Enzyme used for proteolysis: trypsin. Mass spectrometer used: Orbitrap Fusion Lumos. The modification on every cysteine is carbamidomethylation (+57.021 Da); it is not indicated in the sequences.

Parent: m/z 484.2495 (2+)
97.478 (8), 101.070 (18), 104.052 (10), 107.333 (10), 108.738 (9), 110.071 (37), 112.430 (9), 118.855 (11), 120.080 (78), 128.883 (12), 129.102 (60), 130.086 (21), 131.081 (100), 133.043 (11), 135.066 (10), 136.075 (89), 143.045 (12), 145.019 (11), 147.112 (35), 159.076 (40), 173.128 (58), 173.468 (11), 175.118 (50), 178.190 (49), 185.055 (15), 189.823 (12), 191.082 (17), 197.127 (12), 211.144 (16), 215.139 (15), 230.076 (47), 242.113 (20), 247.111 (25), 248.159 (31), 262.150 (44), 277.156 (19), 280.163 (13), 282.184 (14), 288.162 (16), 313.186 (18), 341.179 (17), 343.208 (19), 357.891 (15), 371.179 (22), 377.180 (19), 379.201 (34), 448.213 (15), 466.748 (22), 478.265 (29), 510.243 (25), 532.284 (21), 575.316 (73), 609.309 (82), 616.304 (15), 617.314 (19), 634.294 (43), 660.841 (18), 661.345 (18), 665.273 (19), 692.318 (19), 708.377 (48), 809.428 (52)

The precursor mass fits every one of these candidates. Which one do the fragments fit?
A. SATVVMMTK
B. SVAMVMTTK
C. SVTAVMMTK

Option A.

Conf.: secure
Fragment matches:
- a2+, 131.081
- y5+, 609.309
- y1-H2O+, 129.102
- y7+, 809.428
- y6+, 708.377
- b2+, 159.076
- y1+, 147.112
- y3+, 379.201
- y2+, 248.159
- y4+, 510.243
- y4-NH3++, 247.111
- y1-NH3+, 130.086
- b3-H2O+, 242.113
- b4-H2O+, 341.179
- imm. M, 104.052